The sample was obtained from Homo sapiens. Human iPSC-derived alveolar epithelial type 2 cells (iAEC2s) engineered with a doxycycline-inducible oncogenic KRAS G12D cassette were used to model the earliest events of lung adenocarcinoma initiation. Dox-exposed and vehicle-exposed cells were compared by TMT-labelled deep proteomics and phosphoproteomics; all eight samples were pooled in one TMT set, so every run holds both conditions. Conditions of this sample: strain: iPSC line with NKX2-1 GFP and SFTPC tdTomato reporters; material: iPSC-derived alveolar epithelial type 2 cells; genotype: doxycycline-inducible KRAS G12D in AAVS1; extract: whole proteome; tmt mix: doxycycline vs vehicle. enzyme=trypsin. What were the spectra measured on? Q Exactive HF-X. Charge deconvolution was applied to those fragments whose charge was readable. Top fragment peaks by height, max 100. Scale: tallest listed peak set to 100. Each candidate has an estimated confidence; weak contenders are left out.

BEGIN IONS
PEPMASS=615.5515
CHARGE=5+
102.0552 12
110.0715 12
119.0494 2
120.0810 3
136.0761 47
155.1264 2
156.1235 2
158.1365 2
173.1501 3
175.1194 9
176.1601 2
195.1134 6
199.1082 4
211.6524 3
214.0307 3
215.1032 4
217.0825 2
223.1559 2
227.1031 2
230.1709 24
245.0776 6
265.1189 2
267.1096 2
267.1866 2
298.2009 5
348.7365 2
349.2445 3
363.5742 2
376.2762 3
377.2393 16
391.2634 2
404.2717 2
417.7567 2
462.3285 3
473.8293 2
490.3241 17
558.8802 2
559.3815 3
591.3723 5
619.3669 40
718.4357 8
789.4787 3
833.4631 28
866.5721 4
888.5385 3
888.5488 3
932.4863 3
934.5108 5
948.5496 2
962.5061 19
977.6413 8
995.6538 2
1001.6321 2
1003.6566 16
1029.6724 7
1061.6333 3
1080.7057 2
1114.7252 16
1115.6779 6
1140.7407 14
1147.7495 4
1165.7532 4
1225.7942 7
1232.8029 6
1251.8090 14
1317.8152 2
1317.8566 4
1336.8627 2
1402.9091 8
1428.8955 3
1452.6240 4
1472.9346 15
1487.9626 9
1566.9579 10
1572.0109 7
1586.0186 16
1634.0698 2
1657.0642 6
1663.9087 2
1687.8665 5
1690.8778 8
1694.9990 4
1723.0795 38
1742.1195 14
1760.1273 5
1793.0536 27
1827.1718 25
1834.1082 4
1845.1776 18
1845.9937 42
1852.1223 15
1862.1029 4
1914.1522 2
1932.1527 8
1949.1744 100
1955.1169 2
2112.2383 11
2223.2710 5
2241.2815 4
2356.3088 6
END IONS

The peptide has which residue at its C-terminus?
R = arginine.

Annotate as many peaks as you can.
175.1194 (y1 +R), 789.4787 (y4 +QK[+229.1629]E), 888.5488 (y5 +V), 1001.6321 (y6 +L), 1115.6779 (y7 +N), 1472.9346 (y8 +K[+229.1629]), 1586.0186 (y9 +I), 1723.0795 (y10 +H), 1852.1223 (y11 +E), 1949.1744 (y12 +P), 2112.2383 (y13 +Y), 2241.2815 (y14 +E), 2356.3088 (y15 +D), 377.2393 (b1 +[+229.1629]-F), 490.3241 (b2 +L), 619.3669 (b3 +E), 718.4357 (b4 +V), 833.4631 (b5 +D), 962.5061 (b6 +E), 1834.1082 (y11-H2O), 1932.1527 (y12-NH3), 2223.2710 (y14-H2O), 349.2445 (a1), 462.3285 (a2), 591.3723 (a3), 934.5108 (a6), 199.1082 (int(PE-CO)), 215.1032 (int(VD)), 217.0825 (int(DE-CO)), 227.1031 (int(PE)), 245.0776 (int(DE)), 267.1096 (int(EH)), 948.5496 (int(PEHIK[+229.1629]N)), 102.0552 (immonium E), 110.0715 (immonium H), 120.0810 (immonium F), 136.0761 (immonium Y), 230.1709 (tag ion)

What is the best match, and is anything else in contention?
[+229.1629]-FLEVDEYPEHIK[+229.1629]NLVQK[+229.1629]ER - 99%